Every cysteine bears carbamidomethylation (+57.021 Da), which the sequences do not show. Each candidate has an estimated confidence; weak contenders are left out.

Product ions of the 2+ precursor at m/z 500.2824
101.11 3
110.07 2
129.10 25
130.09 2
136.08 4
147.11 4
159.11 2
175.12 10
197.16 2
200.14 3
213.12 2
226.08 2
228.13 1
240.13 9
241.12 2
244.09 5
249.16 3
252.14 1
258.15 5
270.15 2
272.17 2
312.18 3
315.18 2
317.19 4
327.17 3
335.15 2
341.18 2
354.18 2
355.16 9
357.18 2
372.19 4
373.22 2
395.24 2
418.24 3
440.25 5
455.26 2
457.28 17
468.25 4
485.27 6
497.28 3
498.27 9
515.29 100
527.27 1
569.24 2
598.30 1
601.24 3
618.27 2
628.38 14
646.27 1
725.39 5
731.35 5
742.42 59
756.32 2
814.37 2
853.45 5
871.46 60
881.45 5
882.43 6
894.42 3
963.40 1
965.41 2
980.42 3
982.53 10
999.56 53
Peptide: KENIPTAAR (firm)
Molecular formula: C42H74N14O14; Backbone bonds with an ion: 7 of 8; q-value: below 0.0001; Measured neutral mass: 998.550 Da
Peak labels:
101.11 → a1
175.12 → y1
200.14 → internal NI-CO
226.08 → internal EN-H2O
228.13 → internal NI
240.13 → b2-H2O
241.12 → b2-NH3
244.09 → internal EN
252.14 → internal PTA-H2O
258.15 → b2
270.15 → internal PTA
317.19 → y3
341.18 → internal PTAA
354.18 → b3-H2O
355.16 → b3-NH3
357.18 → internal ENI
372.19 → b3
418.24 → y4
457.28 → a4
468.25 → b4-NH3
485.27 → b4
497.28 → y5-H2O
498.27 → y5-NH3
515.29 → y5
628.38 → y6
725.39 → y7-NH3
742.42 → y7
853.45 → y8-H2O
871.46 → y8
999.56 → parent

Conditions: The sample: organism: Cuerna striata; material: spermatostyles (pooled from several males); extract: SDS-PAGE gel slice, in-gel tryptic digest; fraction: gel slice 4. Protein cleavage by trypsin. The data come from Orbitrap Fusion Lumos.